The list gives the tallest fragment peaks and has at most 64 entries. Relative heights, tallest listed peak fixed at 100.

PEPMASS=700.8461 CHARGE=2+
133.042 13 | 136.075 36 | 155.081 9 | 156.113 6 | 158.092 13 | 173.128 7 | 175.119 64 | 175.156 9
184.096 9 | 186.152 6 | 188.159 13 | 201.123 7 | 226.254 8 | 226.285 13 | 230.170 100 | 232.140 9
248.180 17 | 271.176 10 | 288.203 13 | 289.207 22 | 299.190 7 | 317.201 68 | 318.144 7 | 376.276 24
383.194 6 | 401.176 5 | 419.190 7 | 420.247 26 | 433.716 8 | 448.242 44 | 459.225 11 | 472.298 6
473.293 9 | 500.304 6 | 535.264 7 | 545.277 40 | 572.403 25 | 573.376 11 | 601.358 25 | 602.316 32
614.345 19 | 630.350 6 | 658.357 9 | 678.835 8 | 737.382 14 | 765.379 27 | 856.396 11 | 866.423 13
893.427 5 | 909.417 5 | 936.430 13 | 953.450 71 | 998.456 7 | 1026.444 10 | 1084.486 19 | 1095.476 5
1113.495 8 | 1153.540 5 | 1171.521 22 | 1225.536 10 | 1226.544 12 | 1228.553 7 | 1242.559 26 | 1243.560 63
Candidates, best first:
* (tmt)-SMPGYTC(cam)SIR	high
PTMs: a TMT 6/10/11-plex tag on the N-terminus and carbamidomethylation on C7
Elemental formula: C56[13C]4H98N15[15N]O18S2
Share of listed intensity explained: 58%
Bonds covered: 8 of 9
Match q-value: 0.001
Protein: Twinfilin-1 (TWF1, Q12792)
Position in protein: 258-267
Protein's organism: Homo sapiens
Measured neutral mass: 1399.678 Da
Peptide ends: one end was not made by the enzyme
Order not shown by the fragments: C7-S8
Marked peaks: {"175.12": "y(1)", "288.20": "y(2)", "535.26": "y(4)", "856.40": "y(7)", "953.45": "y(8)", "1084.49": "y(9)", "317.20": "b(1)", "448.24": "b(2)", "602.32": "b(4)", "765.38": "b(5)", "866.42": "b(6)", "1113.50": "b(8)", "158.09": "y(1)-NH3", "271.18": "y(2)-NH3", "936.43": "y(8)-NH3", "1095.48": "b(8)-H2O", "289.21": "a(1)", "420.25": "a(2)", "737.38": "a(5)", "155.08": "internal PG", "173.13": "internal SI-CO", "201.12": "internal SI", "318.14": "internal PGY", "419.19": "internal PGYT", "133.04": "immonium C(cam)", "136.08": "immonium Y", "230.17": "intact tag"}

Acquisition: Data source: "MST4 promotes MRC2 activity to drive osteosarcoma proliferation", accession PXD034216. In terms of species, the sample is from Homo sapiens. Sample details: strain: SaOS-2; material: osteosarcoma cells; tmt mix: MST4 overexpression and empty vector control, three replicates each. Peptides were generated by digestion with trypsin. Instrument = Orbitrap Fusion; fragmentation = HCD.